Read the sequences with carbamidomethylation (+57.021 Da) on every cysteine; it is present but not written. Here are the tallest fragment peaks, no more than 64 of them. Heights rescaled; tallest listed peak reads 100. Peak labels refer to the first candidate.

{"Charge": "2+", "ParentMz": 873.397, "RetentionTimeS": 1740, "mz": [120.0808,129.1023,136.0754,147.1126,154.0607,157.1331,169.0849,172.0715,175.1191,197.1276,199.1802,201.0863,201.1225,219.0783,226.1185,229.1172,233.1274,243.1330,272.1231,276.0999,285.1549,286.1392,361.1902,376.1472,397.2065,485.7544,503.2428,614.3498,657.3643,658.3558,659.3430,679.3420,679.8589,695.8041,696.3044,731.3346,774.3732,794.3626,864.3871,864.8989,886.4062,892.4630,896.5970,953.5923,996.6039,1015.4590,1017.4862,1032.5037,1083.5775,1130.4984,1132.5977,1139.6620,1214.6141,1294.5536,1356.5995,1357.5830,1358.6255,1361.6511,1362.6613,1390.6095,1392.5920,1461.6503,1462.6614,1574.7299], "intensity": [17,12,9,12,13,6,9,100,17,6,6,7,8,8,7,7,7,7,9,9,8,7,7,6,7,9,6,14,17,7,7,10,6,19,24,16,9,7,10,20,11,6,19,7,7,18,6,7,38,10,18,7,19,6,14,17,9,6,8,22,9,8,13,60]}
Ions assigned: 175.1191 = y1+, 886.4062 = y6+, 1015.4590 = y7+, 1130.4984 = y8+, 1390.6095 = y10+, 695.8041 = y10++, 1461.6503 = y11+, 1574.7299 = y12+, 731.3346 = b6+, 864.3871 = prec-H2O++, 120.0808 = imm(F), 136.0754 = imm(Y), 696.3044 = y10++ isotope, 1462.6614 = y11+ isotope
First choice: [Acetyl]-ELAPYDENWFYTR
Match confidence: confident, 99%
Other candidates: nothing close
Calculated monoisotopic mass: 1744.7733 Da; Share of listed intensity explained: 30%; Cleavages seen: 7 of 12; Protein's organism: Homo sapiens; Measured neutral mass: 1744.779 Da; Stretches of unproven order: P4-Y5, N8-T12

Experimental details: Organism: Homo sapiens. Sample conditions: run type: fraction series; strain: HEK293; material: cells; fraction: 05. Proteolytic enzyme: trypsin. Fragmentation was done with HCD.